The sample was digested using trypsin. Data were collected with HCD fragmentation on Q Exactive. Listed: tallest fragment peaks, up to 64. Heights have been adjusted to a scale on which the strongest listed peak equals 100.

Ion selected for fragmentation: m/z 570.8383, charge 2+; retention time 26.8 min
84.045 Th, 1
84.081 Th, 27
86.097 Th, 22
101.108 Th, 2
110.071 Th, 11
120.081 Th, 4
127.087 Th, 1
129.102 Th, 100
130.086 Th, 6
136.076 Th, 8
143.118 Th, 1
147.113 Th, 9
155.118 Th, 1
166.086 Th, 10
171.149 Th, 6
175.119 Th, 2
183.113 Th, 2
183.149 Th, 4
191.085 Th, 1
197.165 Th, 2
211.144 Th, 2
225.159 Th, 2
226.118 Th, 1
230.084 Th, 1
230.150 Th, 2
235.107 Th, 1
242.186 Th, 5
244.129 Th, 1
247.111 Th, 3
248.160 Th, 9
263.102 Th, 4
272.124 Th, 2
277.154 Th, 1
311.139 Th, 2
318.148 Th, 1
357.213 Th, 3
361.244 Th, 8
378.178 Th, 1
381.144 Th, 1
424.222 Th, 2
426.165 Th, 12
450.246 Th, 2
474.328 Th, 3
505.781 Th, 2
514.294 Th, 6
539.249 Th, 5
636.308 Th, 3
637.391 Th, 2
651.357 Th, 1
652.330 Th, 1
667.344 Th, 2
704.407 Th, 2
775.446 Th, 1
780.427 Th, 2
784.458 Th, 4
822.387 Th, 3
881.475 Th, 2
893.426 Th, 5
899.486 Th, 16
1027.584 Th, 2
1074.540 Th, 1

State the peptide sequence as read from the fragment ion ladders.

The precursor at m/z 570.8383 with charge 2+ has a neutral mass of 1139.662 Da.

Here is the y series, read from the C-terminus and starting from water plus a proton (19.018):
y1 147.113: +128.095 = K
y2 248.160: +101.047 = T
y3 361.244: +113.084 = L/I
y4 474.328: +113.084 = L/I
y5 637.391: +163.063 = Y
y6 784.458: +147.067 = F
y7 899.486: +115.028 = D
y8 1027.584: +128.098 = K
Difference between MH+ and the last y ion: 113.09 = L/I

Starting from a proton (1.007), the b series reads from the N-terminus:
b2 242.186: +241.179 = perhaps K + L/I (order unknown)
b3 357.213: +115.027 = D
b5 667.344: +310.131 = perhaps F + Y (order unknown)
b6 780.427: +113.083 = L/I
From the final b ion to the full peptide (MH+, water subtracted): 342.23 = a gap, left open

The spectrum is assigned to LKDFYILTK, calculated mass 1139.659 Da. Caveat: nothing in these steps tells L from I.

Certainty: confident
Ions assigned:
129.102  y1-H2O
84.081  imm(K-NH3)
86.097  imm(L/I)
899.486  y7
426.165  internal DFY
248.160  y2
147.113  y1
136.076  imm(Y)
361.244  y3
514.294  y8++
130.086  y1-NH3
242.186  b2
539.249  internal DFYI
120.081  imm(F)
784.458  y6
474.328  y4
357.213  b3
230.150  y2-H2O
637.391  y5
450.246  y7++
505.781  y8-NH3++
101.108  imm(K)
667.344  b5
225.159  b2-NH3
881.475  y7-H2O
780.427  b6
1027.584  y8
424.222  internal FYI
244.129  b4-NH3++